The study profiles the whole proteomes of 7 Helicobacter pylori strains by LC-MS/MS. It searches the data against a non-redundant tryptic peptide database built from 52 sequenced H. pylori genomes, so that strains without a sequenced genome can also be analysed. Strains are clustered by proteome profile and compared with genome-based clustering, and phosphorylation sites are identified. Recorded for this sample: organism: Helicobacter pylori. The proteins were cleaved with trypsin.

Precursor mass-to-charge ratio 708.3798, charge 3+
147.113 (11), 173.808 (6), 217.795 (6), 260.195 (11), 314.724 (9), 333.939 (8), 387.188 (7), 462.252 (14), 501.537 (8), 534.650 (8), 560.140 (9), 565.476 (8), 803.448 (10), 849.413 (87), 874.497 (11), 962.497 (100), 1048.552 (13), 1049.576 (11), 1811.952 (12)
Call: RYDELTALLSSAEVISDIK, probability 90%
Modifications: none
Monoisotopic mass: 2122.1158 Da
Mass error: +0.8 ppm
Explained intensity: 76%
Cleavages seen: 8 of 18
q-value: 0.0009
Neutral mass: 2122.118 Da
Order not shown by the fragments: R1-A7, E13-I15, S16-D17
Assignments: {"147.113": "y_1", "260.195": "y_2", "387.188": "SAEV internal", "462.252": "y_4", "803.448": "y_7", "849.413": "b_7", "874.497": "y_8", "962.497": "b_8", "1048.552": "y_10"}